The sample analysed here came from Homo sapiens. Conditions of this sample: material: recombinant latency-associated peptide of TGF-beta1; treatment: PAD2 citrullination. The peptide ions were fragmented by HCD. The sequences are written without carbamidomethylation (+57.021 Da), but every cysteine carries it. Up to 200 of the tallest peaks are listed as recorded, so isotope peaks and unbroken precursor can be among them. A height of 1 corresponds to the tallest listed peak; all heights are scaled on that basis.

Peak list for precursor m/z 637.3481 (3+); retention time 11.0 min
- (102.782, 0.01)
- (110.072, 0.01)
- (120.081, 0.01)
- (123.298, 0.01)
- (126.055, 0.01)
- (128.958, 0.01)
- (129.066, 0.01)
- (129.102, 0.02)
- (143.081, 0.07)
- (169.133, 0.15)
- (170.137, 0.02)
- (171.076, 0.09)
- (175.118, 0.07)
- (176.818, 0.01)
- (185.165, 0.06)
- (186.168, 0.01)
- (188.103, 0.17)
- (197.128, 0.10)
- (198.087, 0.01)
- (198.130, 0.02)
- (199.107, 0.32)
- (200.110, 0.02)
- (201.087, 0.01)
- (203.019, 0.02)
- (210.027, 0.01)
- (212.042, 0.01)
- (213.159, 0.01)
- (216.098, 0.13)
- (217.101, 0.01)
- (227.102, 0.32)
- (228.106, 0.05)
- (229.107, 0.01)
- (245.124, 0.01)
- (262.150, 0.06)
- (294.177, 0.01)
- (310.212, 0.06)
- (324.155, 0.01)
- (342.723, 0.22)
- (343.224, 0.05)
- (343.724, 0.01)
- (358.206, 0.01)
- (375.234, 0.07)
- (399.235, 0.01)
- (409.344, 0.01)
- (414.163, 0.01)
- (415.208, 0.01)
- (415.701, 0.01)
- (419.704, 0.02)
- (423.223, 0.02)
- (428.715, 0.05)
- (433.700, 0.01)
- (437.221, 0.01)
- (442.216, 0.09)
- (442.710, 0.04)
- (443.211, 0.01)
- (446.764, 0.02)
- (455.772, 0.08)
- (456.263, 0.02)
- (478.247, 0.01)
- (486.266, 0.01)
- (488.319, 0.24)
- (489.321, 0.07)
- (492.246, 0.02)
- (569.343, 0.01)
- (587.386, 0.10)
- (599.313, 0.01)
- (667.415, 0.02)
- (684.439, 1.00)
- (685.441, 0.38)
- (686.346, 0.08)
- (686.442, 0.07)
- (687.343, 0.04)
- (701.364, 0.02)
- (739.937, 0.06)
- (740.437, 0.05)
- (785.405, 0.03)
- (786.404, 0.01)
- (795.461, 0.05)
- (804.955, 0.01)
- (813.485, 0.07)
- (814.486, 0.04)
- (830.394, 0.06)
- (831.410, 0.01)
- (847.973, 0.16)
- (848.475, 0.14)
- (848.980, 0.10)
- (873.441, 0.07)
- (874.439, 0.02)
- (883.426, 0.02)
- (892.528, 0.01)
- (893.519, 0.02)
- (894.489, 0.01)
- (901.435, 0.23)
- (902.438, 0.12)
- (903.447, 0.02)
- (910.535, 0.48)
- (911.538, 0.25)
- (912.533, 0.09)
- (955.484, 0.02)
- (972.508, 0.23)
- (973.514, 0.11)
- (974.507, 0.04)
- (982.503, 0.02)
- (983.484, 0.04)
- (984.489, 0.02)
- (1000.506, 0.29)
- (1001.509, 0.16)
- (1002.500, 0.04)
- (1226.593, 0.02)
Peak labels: 175.118 [y(1) +R] | 262.150 [y(2) +S] | 375.234 [y(3) +L] | 488.319 [y(4) +L] | 587.386 [y(5) +V] | 684.439 [y(6) +P] | 342.723 [y(6)++] | 813.485 [y(7) +E] | 910.535 [y(8) +P] | 455.772 [y(8)++] | 739.937 [y(13)++] | 847.973 [y(15)++ +SE] | 216.098 [b(2) +NT] | 701.364 [b(6)] | 830.394 [b(7) +E] | 415.701 [b(7)++] | 901.435 [b(8) +A] | 1000.506 [b(9) +V] | 1226.593 [b(11) +PE] | 245.124 [y(2)-NH3] | 358.206 [y(3)-NH3] | 667.415 [y(6)-NH3] | 795.461 [y(7)-H2O] | 892.528 [y(8)-H2O] | 893.519 [y(8)-NH3] | 446.764 [y(8)-H2O++] | 198.087 [b(2)-H2O] | 414.163 [b(4)-H2O] | 883.426 [b(8)-H2O] | 442.216 [b(8)-H2O++] | 442.710 [b(8)-NH3++] | 982.503 [b(9)-H2O] | 983.484 [b(9)-NH3] | 492.246 [b(9)-NH3++] | 188.103 [a(2)] | 873.441 [a(8)] | 972.508 [a(9)] | 169.133 [internal VP-CO] | 185.165 [internal VL-CO] | 197.128 [internal VP] | 199.107 [internal PE-CO] | 201.087 [internal EA] | 213.159 [internal VL] | 227.102 [internal PE] | 310.212 [internal PVL] | 324.155 [internal PEP] | 399.235 [internal ELR] | 423.223 [internal VPEP] | 486.266 [internal SELR] | 170.137 [internal VP-CO M+1] | 186.168 [internal VL-CO M+1] | 198.130 [internal VP M+1] | 200.110 [internal PE-CO M+1] | 217.101 [b(2) M+1] | 228.106 [internal PE M+1] | 229.107 [internal PE M+2] | 343.224 [y(6)++ M+1] | 343.724 [y(6)++ M+2] | 443.211 [b(8)-NH3++ M+1] | 489.321 [y(4) M+1] | 685.441 [y(6) M+1] | 686.442 [y(6) M+2] | 740.437 [y(13)++ M+1] | 814.486 [y(7) M+1] | 848.475 [y(15)++ M+1] | 848.980 [y(15)++ M+2] | 874.439 [a(8) M+1] | 902.438 [b(8) M+1] | 903.447 [b(8) M+2] | 911.538 [y(8) M+1] | 912.533 [y(8) M+2] | 973.514 [a(9) M+1] | 984.489 [b(9)-NH3 M+1] | 1001.509 [b(9) M+1]
What it could be:
* NTSELREAVPEPVLLSR (prob. 0.99)
Mods: none
Chemical formula: C82H140N24O28
Calculated monoisotopic mass: 1909.0269 Da
Precursor mass error: -2.3 ppm
Bond coverage: 13 of 16
Neutral mass: 1909.022 Da
Stretches of unproven order: N1-T2, S3-E4, L5-R6